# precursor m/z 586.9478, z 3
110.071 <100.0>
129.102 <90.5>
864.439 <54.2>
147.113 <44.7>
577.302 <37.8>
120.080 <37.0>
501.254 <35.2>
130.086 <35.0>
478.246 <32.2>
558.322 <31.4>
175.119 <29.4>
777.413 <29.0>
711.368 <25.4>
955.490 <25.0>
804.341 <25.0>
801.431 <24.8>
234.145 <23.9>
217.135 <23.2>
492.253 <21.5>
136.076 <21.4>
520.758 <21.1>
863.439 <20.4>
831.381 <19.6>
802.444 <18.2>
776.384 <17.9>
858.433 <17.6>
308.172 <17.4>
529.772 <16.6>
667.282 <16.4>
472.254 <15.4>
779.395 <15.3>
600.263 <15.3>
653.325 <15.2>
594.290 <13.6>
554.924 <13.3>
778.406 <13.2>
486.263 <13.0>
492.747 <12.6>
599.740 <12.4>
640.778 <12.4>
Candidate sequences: {"PPMEPDHPFYSNISK": "90%"}
Mods: none | Chemical formula: C80H115N19O24S | Explained intensity: 49% | Backbone bonds with an ion: 7 of 14 | Measured neutral mass: 1757.822 Da | Specificity: one end was not made by the enzyme | Residues whose order the peaks leave open: P2-D6, Y10-I13
Labelled peaks: 147.113 y1 | 234.145 y2 | 711.368 y6 | 858.433 y7 | 955.490 y8 | 478.246 y8++ | 831.381 y14++ | 667.282 b6 | 804.341 b7 | 129.102 y1-H2O | 130.086 y1-NH3 | 640.778 b11-H2O++ | 110.071 imm. H | 120.080 imm. F | 136.076 imm. Y

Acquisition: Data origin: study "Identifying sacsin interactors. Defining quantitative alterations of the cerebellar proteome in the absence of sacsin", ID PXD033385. Species in the dataset: Homo sapiens and Mus musculus. The proteins had been digested by trypsin. Frag. method: HCD.